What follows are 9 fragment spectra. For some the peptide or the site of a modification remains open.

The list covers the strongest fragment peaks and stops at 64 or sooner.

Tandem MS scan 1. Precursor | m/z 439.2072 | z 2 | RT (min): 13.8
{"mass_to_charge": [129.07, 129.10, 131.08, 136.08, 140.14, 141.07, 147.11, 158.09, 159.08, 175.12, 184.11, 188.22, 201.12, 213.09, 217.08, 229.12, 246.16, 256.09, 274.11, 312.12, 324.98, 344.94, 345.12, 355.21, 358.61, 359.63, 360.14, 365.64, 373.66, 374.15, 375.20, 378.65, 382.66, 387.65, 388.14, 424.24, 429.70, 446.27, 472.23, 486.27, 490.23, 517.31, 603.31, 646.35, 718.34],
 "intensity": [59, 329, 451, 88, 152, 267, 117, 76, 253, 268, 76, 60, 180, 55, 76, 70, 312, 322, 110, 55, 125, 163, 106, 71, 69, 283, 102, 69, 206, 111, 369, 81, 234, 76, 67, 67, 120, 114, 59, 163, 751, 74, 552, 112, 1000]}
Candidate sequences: {"GTDLDEAR isolated at M+1": "almost certain, 99%"}
Calculated monoisotopic mass: 875.3985 Da
Explained intensity: 58%
Order not shown by the fragments: G1-T2
Fragment matches:
m/z 131.08: a2
m/z 141.07: b2-H2O
m/z 158.09: y1-NH3
m/z 159.08: b2
m/z 175.12: y1
m/z 217.08: int(TD)
m/z 246.16: y2
m/z 256.09: b3-H2O
m/z 274.11: b3
m/z 375.20: y3
m/z 429.70: precursor-H2O^2+
m/z 490.23: y4
m/z 603.31: y5
m/z 718.34: y6

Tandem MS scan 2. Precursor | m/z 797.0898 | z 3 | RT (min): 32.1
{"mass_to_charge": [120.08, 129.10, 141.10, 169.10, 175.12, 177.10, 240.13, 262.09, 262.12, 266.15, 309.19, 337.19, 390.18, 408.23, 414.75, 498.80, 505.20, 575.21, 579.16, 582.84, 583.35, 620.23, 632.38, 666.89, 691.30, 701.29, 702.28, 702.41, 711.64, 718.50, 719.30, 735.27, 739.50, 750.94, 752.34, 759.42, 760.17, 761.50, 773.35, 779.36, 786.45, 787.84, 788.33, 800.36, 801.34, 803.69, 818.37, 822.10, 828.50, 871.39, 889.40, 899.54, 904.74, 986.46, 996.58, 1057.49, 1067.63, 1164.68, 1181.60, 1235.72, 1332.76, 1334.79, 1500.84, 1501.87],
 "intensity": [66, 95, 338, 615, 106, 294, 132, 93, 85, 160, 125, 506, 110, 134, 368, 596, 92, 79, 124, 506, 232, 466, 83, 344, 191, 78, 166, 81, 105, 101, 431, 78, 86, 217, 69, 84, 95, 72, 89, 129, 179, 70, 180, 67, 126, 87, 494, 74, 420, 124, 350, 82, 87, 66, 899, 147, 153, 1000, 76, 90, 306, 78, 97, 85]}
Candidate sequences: {"(cam)-FGQDDVVAPAPAPAPAPVVETKR": "more likely than not, 70%"}
Fragment matches:
m/z 120.08: F immonium
m/z 141.10: int(AP-CO)
m/z 169.10: int(AP)
m/z 175.12: y1
m/z 177.10: a1
m/z 240.13: int(APA)
m/z 262.12: b2
m/z 266.15: int(PAP)
m/z 337.19: int(APAP)
m/z 390.18: b3
m/z 414.75: y7^2+
m/z 498.80: y9^2+
m/z 505.20: b4
m/z 582.84: y11^2+
m/z 620.23: b5
m/z 632.38: y5
m/z 666.89: y13^2+
m/z 701.29: b6-H2O
m/z 702.28: b6-NH3
m/z 702.41: y14^2+
m/z 719.30: b6
m/z 750.94: y15^2+
m/z 786.45: y16^2+
m/z 800.36: b7-H2O
m/z 801.34: b7-NH3
m/z 818.37: b7
m/z 828.50: y7
m/z 871.39: b8-H2O
m/z 889.40: b8
m/z 899.54: y8
m/z 986.46: b9
m/z 996.58: y9
m/z 1057.49: b10
m/z 1067.63: y10
m/z 1164.68: y11
m/z 1235.72: y12
m/z 1332.76: y13
m/z 1500.84: y15

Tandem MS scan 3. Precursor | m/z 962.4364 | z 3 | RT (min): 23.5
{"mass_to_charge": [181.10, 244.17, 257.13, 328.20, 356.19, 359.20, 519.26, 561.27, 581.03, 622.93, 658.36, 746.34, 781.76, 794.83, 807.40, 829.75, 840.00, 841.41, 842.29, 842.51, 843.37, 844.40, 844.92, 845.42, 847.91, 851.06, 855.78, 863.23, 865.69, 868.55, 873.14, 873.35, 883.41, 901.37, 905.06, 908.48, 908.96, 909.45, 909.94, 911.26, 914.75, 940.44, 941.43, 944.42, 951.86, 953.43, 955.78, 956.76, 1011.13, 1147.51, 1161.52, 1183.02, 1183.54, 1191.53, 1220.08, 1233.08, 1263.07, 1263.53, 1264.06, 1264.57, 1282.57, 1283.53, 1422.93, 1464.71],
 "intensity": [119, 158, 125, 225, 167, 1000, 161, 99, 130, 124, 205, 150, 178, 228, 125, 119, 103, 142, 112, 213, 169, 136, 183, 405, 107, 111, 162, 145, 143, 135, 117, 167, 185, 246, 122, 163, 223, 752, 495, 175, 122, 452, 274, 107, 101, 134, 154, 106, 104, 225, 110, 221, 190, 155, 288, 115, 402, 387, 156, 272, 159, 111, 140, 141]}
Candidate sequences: {"AAGGVYAGDKEGDVTALM(ox)YDHGQSDPSR isolated at M+2": "highly likely, 90%"}
Calculated monoisotopic mass: 2882.2777 Da
Explained intensity: 31%
Order not shown by the fragments: A1-G4, G8-D13, V14-D20, G22-Q23, S24-D25, P26-R28
Fragment matches:
m/z 257.13: b4
m/z 328.20: a5
m/z 356.19: b5
m/z 359.20: y3
m/z 519.26: b6
m/z 561.27: y5
m/z 746.34: y7
m/z 883.41: y8
m/z 940.44: precursor-CH4SO^3+
m/z 955.78: precursor-H2O^3+
m/z 1147.51: y21^2+
m/z 1183.02: y22^2+
m/z 1191.53: b13
m/z 1263.07: b25^2+
m/z 1264.57: y23^2+

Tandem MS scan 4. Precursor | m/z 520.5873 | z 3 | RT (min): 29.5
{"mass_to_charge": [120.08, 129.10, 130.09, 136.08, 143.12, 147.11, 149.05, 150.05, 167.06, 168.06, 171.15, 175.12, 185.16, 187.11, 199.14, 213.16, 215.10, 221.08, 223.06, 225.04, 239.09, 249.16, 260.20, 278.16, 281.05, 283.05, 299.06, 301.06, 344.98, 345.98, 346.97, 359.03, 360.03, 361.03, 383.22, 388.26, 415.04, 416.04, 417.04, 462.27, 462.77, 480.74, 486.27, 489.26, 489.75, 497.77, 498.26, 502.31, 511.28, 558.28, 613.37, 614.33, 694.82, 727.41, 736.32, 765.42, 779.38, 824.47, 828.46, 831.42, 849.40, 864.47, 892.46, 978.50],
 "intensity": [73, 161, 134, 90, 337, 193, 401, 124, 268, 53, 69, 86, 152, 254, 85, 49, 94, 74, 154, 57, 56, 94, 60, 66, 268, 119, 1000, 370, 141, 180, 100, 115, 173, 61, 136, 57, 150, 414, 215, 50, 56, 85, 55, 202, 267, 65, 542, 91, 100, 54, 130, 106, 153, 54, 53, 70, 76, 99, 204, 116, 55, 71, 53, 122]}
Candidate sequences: {"GISADHFEAEVVER isolated at M+1": "about even, 60%"}
Fragment matches:
m/z 120.08: F immonium
m/z 143.12: a2
m/z 175.12: y1
m/z 480.74: y8-H2O^2+
m/z 489.75: y8^2+
m/z 502.31: y4
m/z 558.28: y9^2+
m/z 694.82: y12^2+
m/z 831.42: y7
m/z 978.50: y8

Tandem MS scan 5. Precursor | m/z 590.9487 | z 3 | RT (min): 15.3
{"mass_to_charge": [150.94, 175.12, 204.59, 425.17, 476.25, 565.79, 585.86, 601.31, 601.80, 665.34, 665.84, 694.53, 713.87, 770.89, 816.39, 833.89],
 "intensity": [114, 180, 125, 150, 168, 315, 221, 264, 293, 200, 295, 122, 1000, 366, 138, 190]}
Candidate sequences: {"NDNPQAASRPWDKDR isolated at M+1": "almost certain, 98%"}
Calculated monoisotopic mass: 1768.8241 Da
Explained intensity: 78%
Order not shown by the fragments: N1-D2, A7-R9, P10-D14
Fragment matches:
m/z 175.12: y1
m/z 476.25: y12^3+
m/z 565.79: y9^2+
m/z 601.31: y10^2+
m/z 601.80: y10^2+ M+1
m/z 665.34: y11^2+
m/z 665.84: y11^2+ M+1
m/z 713.87: y12^2+
m/z 770.89: y13^2+
m/z 816.39: y6

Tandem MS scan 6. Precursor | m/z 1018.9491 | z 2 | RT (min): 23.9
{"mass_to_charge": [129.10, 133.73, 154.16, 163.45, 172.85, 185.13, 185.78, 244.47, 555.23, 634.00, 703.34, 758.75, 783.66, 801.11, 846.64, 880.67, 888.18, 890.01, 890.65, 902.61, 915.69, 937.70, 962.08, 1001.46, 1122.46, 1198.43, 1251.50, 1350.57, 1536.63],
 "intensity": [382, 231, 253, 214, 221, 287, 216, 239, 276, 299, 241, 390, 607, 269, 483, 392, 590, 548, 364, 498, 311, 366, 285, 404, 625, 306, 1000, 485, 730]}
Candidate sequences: {"ALESVDAVESTDEEQEER isolated at M+1": "highly likely, 90%"}
Calculated monoisotopic mass: 2034.8866 Da
Explained intensity: 27%
Order not shown by the fragments: A1-L2, E3-V5, D6-A7, S10-R18
Fragment matches:
m/z 185.13: b2
m/z 1122.46: y9
m/z 1251.50: y10
m/z 1350.57: y11
m/z 1536.63: y13

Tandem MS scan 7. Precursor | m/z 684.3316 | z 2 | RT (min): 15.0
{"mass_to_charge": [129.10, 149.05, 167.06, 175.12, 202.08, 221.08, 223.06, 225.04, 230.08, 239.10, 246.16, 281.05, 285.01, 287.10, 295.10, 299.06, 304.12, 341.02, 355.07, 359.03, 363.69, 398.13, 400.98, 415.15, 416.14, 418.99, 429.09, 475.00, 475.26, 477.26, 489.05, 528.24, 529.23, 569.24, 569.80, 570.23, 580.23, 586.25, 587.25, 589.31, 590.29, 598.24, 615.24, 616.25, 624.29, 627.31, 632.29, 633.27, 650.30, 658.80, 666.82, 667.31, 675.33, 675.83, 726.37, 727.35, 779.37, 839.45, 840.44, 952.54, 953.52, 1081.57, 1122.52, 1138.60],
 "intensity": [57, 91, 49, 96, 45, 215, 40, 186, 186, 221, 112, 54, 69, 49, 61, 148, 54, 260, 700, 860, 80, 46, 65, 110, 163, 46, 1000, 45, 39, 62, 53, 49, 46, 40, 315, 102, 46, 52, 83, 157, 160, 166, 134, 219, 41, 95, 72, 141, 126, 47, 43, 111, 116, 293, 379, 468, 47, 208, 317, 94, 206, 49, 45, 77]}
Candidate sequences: {"NDGQ(deam)LLHNTQAR": "more likely than not, 70%", "NDGQLLHN(deam)TQAR": "less likely, 5%"}
The peaks do not settle the modification site.
Fragment matches for the leading candidate:
m/z 175.12: y1
m/z 202.08: a2
m/z 230.08: b2
m/z 246.16: y2
m/z 287.10: b3
m/z 363.69: y6^2+
m/z 398.13: b4-H2O
m/z 416.14: b4
m/z 475.26: y4
m/z 529.23: b5
m/z 569.80: y10^2+
m/z 589.31: y5
m/z 624.29: b6-H2O
m/z 627.31: y11^2+
m/z 675.33: precursor-H2O^2+
m/z 675.83: precursor-NH3^2+
m/z 726.37: y6
m/z 779.37: b7
m/z 839.45: y7
m/z 952.54: y8
m/z 1081.57: y9
m/z 1122.52: b10
m/z 1138.60: y10

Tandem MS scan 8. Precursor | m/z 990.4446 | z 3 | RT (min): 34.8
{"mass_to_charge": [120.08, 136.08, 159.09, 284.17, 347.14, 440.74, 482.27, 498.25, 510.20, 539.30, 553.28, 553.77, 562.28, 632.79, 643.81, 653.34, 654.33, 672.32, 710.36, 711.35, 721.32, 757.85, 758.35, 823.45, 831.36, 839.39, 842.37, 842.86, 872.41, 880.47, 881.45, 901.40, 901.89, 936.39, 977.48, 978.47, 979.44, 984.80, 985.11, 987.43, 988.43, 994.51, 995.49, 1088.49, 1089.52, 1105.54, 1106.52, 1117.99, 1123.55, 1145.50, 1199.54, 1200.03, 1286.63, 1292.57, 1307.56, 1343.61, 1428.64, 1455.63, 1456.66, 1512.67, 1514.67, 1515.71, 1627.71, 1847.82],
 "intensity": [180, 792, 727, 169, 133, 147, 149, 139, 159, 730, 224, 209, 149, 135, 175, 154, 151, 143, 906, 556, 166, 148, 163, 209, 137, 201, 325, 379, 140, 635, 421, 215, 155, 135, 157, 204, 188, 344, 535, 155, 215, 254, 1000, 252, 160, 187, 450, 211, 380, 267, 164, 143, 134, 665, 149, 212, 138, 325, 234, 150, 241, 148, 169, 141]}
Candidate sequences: {"LGWSQYHDTGFYGNGYQN(deam)GIGNGPTHK": "highly likely, 85%", "LGWSQYHDTGFYGNGYQNGIGN(deam)GPTHK": "less likely, 10%"}
The peaks do not settle the modification site.
Calculated monoisotopic mass: 2968.3165 Da
Explained intensity: 69%
Order not shown by the fragments: G2-Q5, P24-T25, H26-K27
Fragment matches for the leading candidate:
m/z 120.08: F immonium
m/z 136.08: Y immonium
m/z 159.09: W immonium
m/z 284.17: y2
m/z 440.74: y9^2+
m/z 482.27: y4
m/z 498.25: y10^2+
m/z 539.30: y5
m/z 553.28: y11-H2O^2+
m/z 553.77: y11-NH3^2+
m/z 562.28: y11^2+
m/z 643.81: y12^2+
m/z 653.34: y6
m/z 672.32: y13^2+
m/z 710.36: y7
m/z 757.85: y15^2+
m/z 758.35: y15^2+ M+1
m/z 823.45: y8
m/z 839.39: y16^2+
m/z 842.37: b15^2+
m/z 872.41: b7
m/z 880.47: y9
m/z 977.48: y10-H2O
m/z 978.47: y10-NH3
m/z 987.43: b8
m/z 995.49: y10
m/z 1088.49: b9
m/z 1105.54: y11-H2O
m/z 1106.52: y11-NH3
m/z 1117.99: y21^2+
m/z 1123.55: y11
m/z 1145.50: b10
m/z 1199.54: y22^2+
m/z 1286.63: y12
m/z 1292.57: b11
m/z 1343.61: y13
m/z 1428.64: y26^2+
m/z 1455.63: b12
m/z 1512.67: b13
m/z 1514.67: y15

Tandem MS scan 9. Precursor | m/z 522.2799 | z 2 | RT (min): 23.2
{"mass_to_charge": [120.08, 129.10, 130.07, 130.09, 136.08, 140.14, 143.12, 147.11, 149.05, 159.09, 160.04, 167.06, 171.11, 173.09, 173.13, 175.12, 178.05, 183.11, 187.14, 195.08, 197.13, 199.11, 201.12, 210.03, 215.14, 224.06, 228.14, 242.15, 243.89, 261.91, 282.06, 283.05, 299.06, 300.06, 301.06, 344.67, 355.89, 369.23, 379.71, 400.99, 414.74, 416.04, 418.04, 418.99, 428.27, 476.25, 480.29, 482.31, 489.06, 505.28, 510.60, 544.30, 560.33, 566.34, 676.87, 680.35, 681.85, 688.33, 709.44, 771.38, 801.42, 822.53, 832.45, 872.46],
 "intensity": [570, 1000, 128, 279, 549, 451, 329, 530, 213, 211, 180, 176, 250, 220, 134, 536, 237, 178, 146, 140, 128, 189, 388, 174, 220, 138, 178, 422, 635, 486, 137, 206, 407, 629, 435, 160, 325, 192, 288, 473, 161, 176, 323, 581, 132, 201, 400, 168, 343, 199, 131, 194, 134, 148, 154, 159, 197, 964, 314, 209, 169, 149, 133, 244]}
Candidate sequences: {"AVAIPDATER isolated at M+1": "almost certain, 99%"}
Calculated monoisotopic mass: 1041.5455 Da
Explained intensity: 18%
Order not shown by the fragments: A1-V2, P5-D6, A7-E9
Fragment matches:
m/z 143.12: a2
m/z 171.11: b2
m/z 175.12: y1
m/z 242.15: b3
m/z 344.67: y6^2+
m/z 476.25: y4
m/z 688.33: y6
m/z 801.42: y7
m/z 872.46: y8

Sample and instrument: The protease used was trypsin. Acquired on LTQ Orbitrap Elite with HCD.